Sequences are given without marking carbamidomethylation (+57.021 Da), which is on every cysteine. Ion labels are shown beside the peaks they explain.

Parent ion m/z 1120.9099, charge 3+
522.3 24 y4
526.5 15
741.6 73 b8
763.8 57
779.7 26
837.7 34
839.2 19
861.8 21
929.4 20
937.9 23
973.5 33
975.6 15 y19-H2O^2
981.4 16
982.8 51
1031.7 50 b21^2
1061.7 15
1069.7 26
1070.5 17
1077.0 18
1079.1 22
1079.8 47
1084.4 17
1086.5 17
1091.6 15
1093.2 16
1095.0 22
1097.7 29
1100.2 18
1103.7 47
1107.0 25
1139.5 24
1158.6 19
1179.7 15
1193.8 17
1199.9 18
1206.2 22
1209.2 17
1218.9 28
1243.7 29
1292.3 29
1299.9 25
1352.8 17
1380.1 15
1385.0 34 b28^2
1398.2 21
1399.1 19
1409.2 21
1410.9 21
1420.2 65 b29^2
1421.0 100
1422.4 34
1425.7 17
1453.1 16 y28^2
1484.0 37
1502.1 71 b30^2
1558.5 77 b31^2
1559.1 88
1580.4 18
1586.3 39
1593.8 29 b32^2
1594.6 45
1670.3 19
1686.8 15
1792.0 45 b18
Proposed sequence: [Carbamyl]-AALSAGKVPPETIDSVIVGNVMQSSSDAAYLAR - 0.40; else other - 0.60
Measured neutral mass: 3359.708 Da

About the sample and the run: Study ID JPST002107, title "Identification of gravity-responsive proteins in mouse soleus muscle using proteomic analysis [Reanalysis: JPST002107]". Material from Mus musculus was analysed. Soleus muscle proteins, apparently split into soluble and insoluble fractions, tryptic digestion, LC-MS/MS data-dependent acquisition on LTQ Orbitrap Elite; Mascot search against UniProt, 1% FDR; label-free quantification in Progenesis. Experimental condition: strain: C57BL/6J; material: soleus muscle; treatment: hypergravity. The proteins were cleaved with trypsin. What were the spectra measured on? LTQ Orbitrap Elite. Expect fragment mass errors of up to 0.5 m/z.